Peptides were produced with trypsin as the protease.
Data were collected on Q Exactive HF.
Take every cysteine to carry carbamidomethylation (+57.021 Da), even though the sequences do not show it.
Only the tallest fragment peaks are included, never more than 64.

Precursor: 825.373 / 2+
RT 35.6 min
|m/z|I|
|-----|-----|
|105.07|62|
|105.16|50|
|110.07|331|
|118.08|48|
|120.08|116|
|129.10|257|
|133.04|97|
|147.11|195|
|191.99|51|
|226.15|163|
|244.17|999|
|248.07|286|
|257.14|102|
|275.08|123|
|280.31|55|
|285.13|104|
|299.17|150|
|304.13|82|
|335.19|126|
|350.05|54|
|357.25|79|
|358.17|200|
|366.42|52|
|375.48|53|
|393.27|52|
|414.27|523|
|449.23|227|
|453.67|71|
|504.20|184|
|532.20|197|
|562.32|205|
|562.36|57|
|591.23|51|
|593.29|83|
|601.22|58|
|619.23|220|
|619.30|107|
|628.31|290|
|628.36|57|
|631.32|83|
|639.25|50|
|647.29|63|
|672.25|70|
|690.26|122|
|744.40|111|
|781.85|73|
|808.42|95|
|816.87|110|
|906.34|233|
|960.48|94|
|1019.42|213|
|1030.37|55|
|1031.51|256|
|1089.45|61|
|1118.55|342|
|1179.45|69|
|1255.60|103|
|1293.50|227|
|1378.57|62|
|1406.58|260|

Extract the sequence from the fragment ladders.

Precursor at m/z 825.373 and 2+, hence neutral mass 1648.731 Da.

y ladder as read from the C-terminus, with water plus a proton (19.018) as the base:
y1 147.11: +128.09 = K
y2 244.17: +97.06 = P
y3 357.25: +113.08 = L/I
y5 631.32: +274.07 = a gap that may be C(+57.02) + N (this step gives no order)
y6 744.40: +113.08 = L/I
y8 960.48: +216.08 = a gap that may be D + T, or E + S (this step gives no order)
y9 1031.51: +71.03 = A
y10 1118.55: +87.04 = S
y11 1255.60: +137.05 = H
Last y ion to MH+: 394.14 = unidentified residues

Series: b; read from: N-terminus; start: a proton (1.007):
b2 248.07: +247.06 = a gap that may be C(+57.02) + S (this step gives no order)
b4 532.20: +284.13 = a gap that may be F + H (this step gives no order)
b5 619.23: +87.03 = S
b6 690.26: +71.03 = A
b8 906.34: +216.08 = a gap that may be D + T, or E + S (this step gives no order)
b9 1019.42: +113.08 = L/I
b10 1179.45: +160.03 = C(+57.02)
b11 1293.50: +114.05 = N
b12 1406.58: +113.08 = L/I
The gap from the last b ion to the whole peptide (MH+, less water) is 225.15, which corresponds to a gap that may be K + P (this step gives no order)

b 248.07 plus y 1255.60 differs from the neutral mass plus two protons by 147.08 = F

Putting the steps together: <247.06>FHSA<216.08>LCNLPK. This is not a full sequence. Read L as L or I.

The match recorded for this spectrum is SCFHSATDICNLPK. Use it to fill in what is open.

247.06 = SC[Carbamidomethyl] (calculated 247.063)
216.08 = TD (calculated 216.075)
Total: 1648.734 Da calculated, 1648.731 Da from the precursor.

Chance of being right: 99%
What each peak is: 110.07 is imm(H); 120.08 is imm(F); 129.10 is y1-H2O; 133.04 is imm(C(cam)); 147.11 is y1; 226.15 is y2-H2O; 244.17 is y2; 248.07 is b2; 257.14 is int FH-CO; 275.08 is int CN; 285.13 is int FH; 357.25 is y3; 453.67 is b8 2+; 504.20 is a4; 532.20 is b4; 601.22 is b5-H2O; 619.23 is b5; 619.30 is y11-H2O 2+; 628.31 is y11 2+; 631.32 is y5; 672.25 is b6-H2O; 690.26 is b6; 744.40 is y6; 781.85 is y13 2+; 816.87 is p-NH3 2+; 906.34 is b8; 960.48 is y8; 1019.42 is b9; 1031.51 is y9; 1118.55 is y10; 1179.45 is b10; 1255.60 is y11; 1293.50 is b11; 1378.57 is a12; 1406.58 is b12